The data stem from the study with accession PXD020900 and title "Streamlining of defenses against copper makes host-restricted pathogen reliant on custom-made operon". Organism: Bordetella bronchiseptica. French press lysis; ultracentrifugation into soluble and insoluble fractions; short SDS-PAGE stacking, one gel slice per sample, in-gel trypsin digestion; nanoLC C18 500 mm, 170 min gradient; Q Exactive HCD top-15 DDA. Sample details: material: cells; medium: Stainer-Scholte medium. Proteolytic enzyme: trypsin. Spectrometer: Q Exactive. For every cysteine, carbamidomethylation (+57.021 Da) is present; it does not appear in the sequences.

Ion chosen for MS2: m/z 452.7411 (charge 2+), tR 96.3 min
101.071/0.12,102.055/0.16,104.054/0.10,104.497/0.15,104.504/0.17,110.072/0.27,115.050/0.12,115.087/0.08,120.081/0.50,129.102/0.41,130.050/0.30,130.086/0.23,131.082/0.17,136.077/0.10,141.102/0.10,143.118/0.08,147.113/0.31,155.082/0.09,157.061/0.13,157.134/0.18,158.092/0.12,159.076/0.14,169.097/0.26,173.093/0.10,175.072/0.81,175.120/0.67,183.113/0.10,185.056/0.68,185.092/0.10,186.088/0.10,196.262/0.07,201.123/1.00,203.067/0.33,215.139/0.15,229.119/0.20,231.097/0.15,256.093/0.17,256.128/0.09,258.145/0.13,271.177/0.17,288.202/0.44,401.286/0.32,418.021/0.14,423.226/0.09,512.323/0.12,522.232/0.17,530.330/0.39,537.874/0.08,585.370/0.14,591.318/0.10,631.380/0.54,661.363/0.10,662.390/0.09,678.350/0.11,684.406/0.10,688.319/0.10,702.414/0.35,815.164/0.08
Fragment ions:
175.120: y1 +R
288.202: y2 +L
401.286: y3 +L
530.330: y4 +E
631.380: y5 +T
702.414: y6 +A
203.067: b2 +DS
158.092: y1-NH3
271.177: y2-NH3
512.323: y4-H2O
684.406: y6-H2O
185.056: b2-H2O
256.093: b3-H2O
175.072: a2
131.082: int(SA-CO)
155.082: int(AT-H2O)
159.076: int(SA)
173.093: int(AT)
231.097: int(TE)
102.055: Imm-E
Possible peptides:
1. DSATELLR (confidence 0.99)
Mods: none
Calculated mass: 903.4662 Da
Precursor error: +1.6 ppm
Share of listed intensity explained: 47%
Bonds covered: 6 of 7
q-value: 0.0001
From protein: Tetratricopeptide repeat protein (L490_0651, A0ABR4RG15)
Position in protein: 598-605
Protein's organism: Bordetella bronchiseptica
Order not fixed by the main ion series: D1-S2